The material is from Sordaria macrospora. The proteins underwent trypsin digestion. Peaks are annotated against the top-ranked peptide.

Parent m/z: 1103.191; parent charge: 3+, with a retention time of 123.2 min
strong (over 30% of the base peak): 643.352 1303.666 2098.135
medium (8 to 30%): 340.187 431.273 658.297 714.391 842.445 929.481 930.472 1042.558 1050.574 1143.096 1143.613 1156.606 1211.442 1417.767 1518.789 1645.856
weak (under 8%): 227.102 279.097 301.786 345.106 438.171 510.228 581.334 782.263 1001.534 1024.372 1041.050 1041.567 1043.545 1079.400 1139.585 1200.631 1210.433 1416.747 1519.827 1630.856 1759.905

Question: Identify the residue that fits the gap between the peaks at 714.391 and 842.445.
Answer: The residue matching the gap of 128.054 is glutamine (Q), residue mass 128.059.

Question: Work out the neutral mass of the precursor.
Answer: It is 3306.551 Da, since (m/z − 1.00728) × 3 gives that value.

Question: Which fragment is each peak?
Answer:
431.27 → y4
643.35 → y6 +PD
714.39 → y7 +A
842.45 → y8 +Q
929.48 → y9 +S
1042.56 → y10 +L
1156.61 → y11 +N
1303.67 → y12 +F
1416.75 → y13 +L
1645.86 → y15 +QT
2098.14 → y19
438.17 → b3 +(-17.03)-QYY
782.26 → b6 +DND
1024.37 → b8 +QN
1210.43 → b9 +W
1139.59 → y11-NH3
1041.05 → y19-NH3++
227.10 → int. PE
279.10 → int. YD
340.19 → int. PEL
345.11 → int. DND

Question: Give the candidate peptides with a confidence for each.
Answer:
1) (-17.03)-QYYDNDQNWPELLQTLFNLSQAPDAGKR 0.99

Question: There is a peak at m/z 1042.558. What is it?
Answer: m/z 1042.558 is y10: the last 10 residues (LSQAPDAGKR), charge 1+.

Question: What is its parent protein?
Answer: Importin N-terminal domain-containing protein (SMACR_03526, A0A8S9A677), residues 132 to 159.

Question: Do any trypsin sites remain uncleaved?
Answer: 1, namely after K27.

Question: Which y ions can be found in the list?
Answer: y4, y6, y7, y8, y9, y10, y11, y12, y13, y15 and y19.